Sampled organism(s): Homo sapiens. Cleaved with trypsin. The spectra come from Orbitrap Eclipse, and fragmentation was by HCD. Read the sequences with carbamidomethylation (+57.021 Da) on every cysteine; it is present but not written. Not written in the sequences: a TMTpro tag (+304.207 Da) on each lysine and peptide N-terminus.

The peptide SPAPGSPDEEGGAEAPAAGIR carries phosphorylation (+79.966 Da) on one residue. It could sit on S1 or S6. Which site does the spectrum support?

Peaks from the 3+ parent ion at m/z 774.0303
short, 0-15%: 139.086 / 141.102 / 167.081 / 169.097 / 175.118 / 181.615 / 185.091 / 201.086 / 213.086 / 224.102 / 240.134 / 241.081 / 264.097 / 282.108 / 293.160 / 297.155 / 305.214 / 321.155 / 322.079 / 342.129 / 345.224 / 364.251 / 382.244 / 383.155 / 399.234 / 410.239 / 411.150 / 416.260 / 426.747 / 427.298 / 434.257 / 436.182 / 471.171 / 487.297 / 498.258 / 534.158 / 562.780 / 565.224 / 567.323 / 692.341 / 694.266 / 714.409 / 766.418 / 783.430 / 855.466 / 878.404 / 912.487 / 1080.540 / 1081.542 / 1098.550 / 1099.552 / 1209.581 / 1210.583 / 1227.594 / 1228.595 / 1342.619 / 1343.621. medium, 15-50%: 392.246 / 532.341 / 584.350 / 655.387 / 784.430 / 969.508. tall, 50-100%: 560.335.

Supporting ion data: b1 at 392.246, b3 at 560.335 and b5 at 714.409. Fit: S6, not S1. Result: site S6, SPAPGS[+79.9663]PDEEGGAEAPAAGIR.

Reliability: secure
Ions assigned: [(175.118, "y1"), (345.224, "y3"), (416.260, "y4"), (487.297, "y5"), (584.350, "y6"), (655.387, "y7"), (784.430, "y8"), (855.466, "y9"), (912.487, "y10"), (969.508, "y11"), (1098.550, "y12"), (1227.594, "y13"), (1342.619, "y14"), (392.246, "b1"), (560.335, "b3"), (714.409, "b5"), (399.234, "y4-NH3"), (567.323, "y6-NH3"), (766.418, "y8-H2O"), (1080.540, "y12-H2O"), (1209.581, "y13-H2O"), (783.430, "b6-H3PO4"), (364.251, "a1"), (532.341, "a3"), (141.102, "internal-PA-CO"), (169.097, "internal-PA"), (185.091, "internal-PD-CO"), (201.086, "internal-AE"), (213.086, "internal-PD"), (240.134, "internal-APA"), (297.155, "internal-PAAG"), (322.079, "internal-PGS[+79.9663]"), (342.129, "internal-PDE"), (410.239, "internal-PAAGI"), (471.171, "internal-PDEE"), (534.158, "internal-PGS[+79.9663]PD"), (305.214, "cleaved tag"), (1081.542, "y12-H2O 13C"), (1099.552, "y12 13C"), (1210.583, "y13-H2O 13C"), (1228.595, "y13 13C"), (1343.621, "y14 13C")]